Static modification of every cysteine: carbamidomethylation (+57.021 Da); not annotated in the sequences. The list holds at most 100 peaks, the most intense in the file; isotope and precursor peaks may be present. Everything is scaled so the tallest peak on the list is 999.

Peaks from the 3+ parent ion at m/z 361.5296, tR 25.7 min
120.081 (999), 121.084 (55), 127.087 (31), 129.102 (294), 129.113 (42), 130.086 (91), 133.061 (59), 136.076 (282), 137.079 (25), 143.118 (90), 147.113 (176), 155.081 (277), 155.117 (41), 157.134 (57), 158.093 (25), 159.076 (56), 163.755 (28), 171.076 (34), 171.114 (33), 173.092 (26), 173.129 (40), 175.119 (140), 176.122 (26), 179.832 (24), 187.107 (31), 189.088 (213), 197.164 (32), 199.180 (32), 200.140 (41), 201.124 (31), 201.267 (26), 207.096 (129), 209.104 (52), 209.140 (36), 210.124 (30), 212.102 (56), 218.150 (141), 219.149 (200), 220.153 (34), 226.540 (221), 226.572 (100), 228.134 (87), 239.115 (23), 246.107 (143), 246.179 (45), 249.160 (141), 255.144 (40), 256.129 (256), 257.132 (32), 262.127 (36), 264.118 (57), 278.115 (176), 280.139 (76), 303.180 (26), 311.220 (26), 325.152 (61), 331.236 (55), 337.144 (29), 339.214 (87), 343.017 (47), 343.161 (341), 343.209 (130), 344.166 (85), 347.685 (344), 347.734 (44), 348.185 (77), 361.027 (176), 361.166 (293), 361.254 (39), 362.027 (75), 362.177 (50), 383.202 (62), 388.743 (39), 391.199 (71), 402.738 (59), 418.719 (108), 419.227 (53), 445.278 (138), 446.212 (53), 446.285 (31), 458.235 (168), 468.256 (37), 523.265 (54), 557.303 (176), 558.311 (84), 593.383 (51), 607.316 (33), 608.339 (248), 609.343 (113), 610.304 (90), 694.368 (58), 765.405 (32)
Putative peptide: FVAAHVDAPR
Reliability: 99%
Mods: none
Elemental formula: C49H75N15O13
Monoisotopic mass: 1081.5669 Da
Matched intensity: 32%
Bonds covered: 8 of 9
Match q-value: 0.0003
From protein: M18 family aminopeptidase (CBS1_02125, A0ABX5QQN0)
Order not shown by the fragments: A8-P9
Assigned peaks: {"120.08": "imm. F", "347.69": "y6^2", "219.15": "a2", "557.30": "y5", "458.24": "y4", "175.12": "y1", "343.21": "y3", "418.72": "y8^2", "558.31": "y5 isotope", "348.19": "y6^2 isotope", "280.14": "int AAH", "383.20": "y7^2", "694.37": "y6", "121.08": "imm. F isotope", "129.11": "imm. R", "255.14": "y2-NH3", "468.26": "y9^2", "220.15": "a2 isotope", "765.41": "y7", "176.12": "y1 isotope", "158.09": "y1-NH3"}

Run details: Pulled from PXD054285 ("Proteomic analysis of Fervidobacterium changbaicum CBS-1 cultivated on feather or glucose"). This sample is of Fervidobacterium changbaicum origin. Experimental condition: strain: CBS-1; genome: CP026721. The enzyme used for digestion was trypsin. Instrument: Orbitrap Exploris 480.